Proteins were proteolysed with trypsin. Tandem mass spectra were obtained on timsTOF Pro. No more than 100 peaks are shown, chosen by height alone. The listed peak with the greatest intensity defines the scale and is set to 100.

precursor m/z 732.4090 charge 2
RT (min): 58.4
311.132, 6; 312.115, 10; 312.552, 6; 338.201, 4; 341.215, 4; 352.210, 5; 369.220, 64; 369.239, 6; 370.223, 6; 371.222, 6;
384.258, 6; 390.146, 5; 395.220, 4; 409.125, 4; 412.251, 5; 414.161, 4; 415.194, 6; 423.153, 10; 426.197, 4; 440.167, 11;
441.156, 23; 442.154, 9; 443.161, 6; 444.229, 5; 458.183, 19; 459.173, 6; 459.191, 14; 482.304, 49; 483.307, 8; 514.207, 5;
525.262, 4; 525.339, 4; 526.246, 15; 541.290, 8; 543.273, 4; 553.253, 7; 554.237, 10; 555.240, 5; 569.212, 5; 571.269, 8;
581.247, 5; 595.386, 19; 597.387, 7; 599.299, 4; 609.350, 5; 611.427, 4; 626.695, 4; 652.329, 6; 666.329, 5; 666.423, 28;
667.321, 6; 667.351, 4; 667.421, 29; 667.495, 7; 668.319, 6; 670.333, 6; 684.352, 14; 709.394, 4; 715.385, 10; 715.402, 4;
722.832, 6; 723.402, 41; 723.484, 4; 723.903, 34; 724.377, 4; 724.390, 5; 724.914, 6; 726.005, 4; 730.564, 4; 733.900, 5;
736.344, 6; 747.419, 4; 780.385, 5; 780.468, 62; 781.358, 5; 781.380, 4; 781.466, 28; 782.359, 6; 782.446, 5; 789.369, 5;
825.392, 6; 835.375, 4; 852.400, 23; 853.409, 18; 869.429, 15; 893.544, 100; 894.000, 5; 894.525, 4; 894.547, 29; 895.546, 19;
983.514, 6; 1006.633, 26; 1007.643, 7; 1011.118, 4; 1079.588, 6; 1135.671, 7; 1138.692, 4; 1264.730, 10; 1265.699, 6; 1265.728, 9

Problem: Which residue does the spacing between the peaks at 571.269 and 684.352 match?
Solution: A difference of 113.083 is observed; it matches leucine or isoleucine (L/I), residue mass 113.084.

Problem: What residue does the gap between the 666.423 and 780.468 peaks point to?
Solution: Gap of 114.045 observed, consistent with residue mass 114.043 for asparagine (N).

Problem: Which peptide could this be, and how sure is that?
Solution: QAEEILNAILPPR (confidence 0.99)

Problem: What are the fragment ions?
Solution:
mz,ion
311.132,b3-H2O
312.115,b3-NH3
341.215,internal ILN
369.220,y3
370.223,y3 M+1
412.251,internal ILNA
440.167,b4-H2O
441.156,b4-NH3
458.183,b4
482.304,y4
483.307,y4 M+1
543.273,a5
553.253,b5-H2O
554.237,b5-NH3
555.240,b5-NH3 M+1
571.269,b5
595.386,y5
666.423,y6
667.321,b6-NH3
684.352,b6
723.402,precursor-H2O++
723.903,precursor-H2O++ M+1
780.385,b7-H2O
780.468,y7
781.358,b7-NH3
781.466,y7 M+1
852.400,b8-NH3
853.409,b8-NH3 M+1
869.429,b8
893.544,y8
894.547,y8 M+1
895.546,y8 M+2
1006.633,y9
1007.643,y9 M+1
1135.671,y10
1264.730,y11
1265.728,y11 M+1